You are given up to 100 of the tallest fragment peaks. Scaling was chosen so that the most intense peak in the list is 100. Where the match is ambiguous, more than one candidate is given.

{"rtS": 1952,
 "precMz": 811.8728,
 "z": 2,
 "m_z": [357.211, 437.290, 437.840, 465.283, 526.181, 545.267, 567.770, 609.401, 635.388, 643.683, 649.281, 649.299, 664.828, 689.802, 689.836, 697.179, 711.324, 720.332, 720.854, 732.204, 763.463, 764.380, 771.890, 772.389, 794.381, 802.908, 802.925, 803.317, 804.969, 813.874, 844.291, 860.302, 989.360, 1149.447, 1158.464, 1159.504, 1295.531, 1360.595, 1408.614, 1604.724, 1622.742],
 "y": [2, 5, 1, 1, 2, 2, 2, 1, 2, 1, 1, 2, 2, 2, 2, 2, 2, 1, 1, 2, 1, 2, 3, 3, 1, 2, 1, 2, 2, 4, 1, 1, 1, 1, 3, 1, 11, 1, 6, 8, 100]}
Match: LTLHGLQQY[Phospho]Y[Phospho]VK, 90%
Mods: phosphorylation on Y9 and phosphorylation on Y10
Chemical formula: C69H109N17O24P2
Theoretical neutral mass: 1621.7307 Da
Error: +0.2 ppm
Explained intensity: 69%
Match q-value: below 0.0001
Measured neutral mass: 1621.731 Da
Residues whose order the peaks leave open: L1-T2, G5-L6, Q8-Y9, Y10-K12
Peak annotations:
- 437.290: a4
- 465.283: b4
- 567.770: b9^2+
- 635.388: b6
- 860.302: y5
- 1158.464: y8
- 1295.531: y9
- 1408.614: y10
- 1622.742: precursor

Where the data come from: The sample derives from Homo sapiens. Sample conditions: strain: HEK293T; material: cell lysate; extract: TiO2 phosphopeptide enrichment. Peptides were generated by digestion with trypsin.